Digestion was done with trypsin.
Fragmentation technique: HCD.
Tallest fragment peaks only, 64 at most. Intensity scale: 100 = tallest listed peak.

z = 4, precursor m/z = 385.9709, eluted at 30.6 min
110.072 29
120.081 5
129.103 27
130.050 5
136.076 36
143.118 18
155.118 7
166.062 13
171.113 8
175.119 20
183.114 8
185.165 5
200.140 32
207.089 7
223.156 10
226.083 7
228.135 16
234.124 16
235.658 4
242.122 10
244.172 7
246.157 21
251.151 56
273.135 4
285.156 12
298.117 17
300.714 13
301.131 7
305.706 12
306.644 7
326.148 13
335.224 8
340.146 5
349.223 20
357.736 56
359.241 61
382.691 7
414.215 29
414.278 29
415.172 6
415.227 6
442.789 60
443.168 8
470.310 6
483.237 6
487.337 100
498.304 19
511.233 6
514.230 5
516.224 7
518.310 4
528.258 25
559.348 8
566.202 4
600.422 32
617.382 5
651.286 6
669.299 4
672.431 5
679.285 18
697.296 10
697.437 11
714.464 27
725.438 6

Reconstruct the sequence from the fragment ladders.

In neutral form, the 4+ precursor at m/z 385.9709 has a mass of 1539.854 Da.

The y ladder begins at 19.018 (water plus a proton) and is read from the C-terminus:
y1 175.119: +156.101 = R
y2 246.157: +71.038 = A
y3 359.241: +113.084 = L/I
y4 487.337: +128.096 = K
y5 600.422: +113.085 = L/I
y6 714.464: +114.042 = N
Step from the final y ion to the whole peptide (MH+): 826.40 = an unassigned stretch

b ions read from the N-terminal end; the starting point is a proton (1.007):
b2 251.151: +250.144 = a gap that could be H + L/I
b3 414.215: +163.064 = Y
b4 528.258: +114.043 = N

Given the precursor mass, the b ion at 528.258 and the y ion at 714.464 break bonds that are 299.15 apart: a gap that could be L/I + W

Sequence with mass gaps: [250.144 Da]YN[299.15 Da]NLKLAR. L stands for leucine or isoleucine, which have the same mass.

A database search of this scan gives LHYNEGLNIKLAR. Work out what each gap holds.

250.144 Da is LH, whose residues add up to 250.143.
299.15 Da is EGL, whose residues add up to 299.148.
Total: 1539.852 Da calculated, 1539.854 Da from the precursor.

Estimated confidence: high, 99%
Annotation:
  110.072 imm H
  136.076 imm Y
  143.118 internal-GL-CO
  171.113 internal-GL
  175.119 y1
  200.140 internal-LN-CO
  223.156 a2
  228.135 internal-LN
  235.658 y4-NH3(2+)
  244.172 y4(2+)
  246.157 y2
  251.151 b2
  273.135 internal-HY-CO
  285.156 internal-GLN
  300.714 y5(2+)
  301.131 internal-HY
  349.223 y6-NH3(2+)
  357.736 y6(2+)
  359.241 y3
  414.215 b3
  414.278 y7(2+)
  415.172 internal-HYN
  442.789 y8(2+)
  470.310 y4-NH3
  487.337 y4
  498.304 y9-H2O(2+)
  511.233 b4-NH3
  528.258 b4
  600.422 y5
  697.296 b6-NH3
  697.437 y6-NH3
  714.464 y6